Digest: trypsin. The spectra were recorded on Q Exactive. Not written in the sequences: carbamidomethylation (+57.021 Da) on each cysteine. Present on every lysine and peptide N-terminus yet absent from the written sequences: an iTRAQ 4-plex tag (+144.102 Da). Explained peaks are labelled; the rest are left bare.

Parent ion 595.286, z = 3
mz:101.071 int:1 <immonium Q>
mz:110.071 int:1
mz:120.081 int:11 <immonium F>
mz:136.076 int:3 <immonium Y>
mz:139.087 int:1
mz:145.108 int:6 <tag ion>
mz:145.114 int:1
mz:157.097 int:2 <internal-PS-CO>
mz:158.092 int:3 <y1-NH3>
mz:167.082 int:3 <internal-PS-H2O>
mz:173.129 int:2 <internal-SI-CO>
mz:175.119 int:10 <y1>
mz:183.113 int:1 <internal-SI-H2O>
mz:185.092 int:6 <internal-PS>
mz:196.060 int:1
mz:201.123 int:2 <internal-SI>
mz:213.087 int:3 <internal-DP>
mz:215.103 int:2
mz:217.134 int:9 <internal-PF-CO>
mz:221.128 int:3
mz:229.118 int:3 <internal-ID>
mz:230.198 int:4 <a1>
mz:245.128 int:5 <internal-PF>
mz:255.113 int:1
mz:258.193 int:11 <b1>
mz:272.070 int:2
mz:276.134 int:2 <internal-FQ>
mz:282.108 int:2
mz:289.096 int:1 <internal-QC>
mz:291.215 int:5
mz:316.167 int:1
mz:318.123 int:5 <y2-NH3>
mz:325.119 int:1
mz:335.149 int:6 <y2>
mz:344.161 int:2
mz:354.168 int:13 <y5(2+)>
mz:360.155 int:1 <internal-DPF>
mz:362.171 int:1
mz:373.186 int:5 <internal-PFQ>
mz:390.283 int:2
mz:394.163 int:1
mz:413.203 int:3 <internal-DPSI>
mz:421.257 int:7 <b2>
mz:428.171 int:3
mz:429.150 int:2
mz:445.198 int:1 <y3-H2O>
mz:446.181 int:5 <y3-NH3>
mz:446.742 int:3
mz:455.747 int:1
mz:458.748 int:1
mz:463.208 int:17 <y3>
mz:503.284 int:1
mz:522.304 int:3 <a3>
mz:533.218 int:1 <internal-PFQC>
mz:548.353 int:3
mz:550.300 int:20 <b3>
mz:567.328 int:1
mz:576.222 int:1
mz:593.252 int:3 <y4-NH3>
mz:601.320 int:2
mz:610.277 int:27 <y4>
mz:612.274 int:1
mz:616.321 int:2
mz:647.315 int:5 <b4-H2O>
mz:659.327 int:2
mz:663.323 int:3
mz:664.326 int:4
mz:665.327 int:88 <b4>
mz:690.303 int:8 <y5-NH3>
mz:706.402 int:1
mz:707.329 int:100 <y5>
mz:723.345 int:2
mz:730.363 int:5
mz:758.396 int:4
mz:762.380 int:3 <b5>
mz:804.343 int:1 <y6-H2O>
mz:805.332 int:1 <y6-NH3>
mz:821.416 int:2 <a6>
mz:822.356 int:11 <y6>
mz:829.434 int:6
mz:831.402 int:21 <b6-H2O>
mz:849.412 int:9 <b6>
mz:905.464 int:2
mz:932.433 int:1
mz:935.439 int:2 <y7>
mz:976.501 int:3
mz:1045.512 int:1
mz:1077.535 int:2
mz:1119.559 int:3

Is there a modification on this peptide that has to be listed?
No, nothing to report.

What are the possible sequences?
LYEDPSIDPFQCR
Reliability: confident, 99%

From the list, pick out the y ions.
y1, y2, y3, y4, y5, y6 and y7.

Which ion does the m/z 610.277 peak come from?
It is y4 at m/z 610.277: the last 4 residues (FQCR), charge 1+.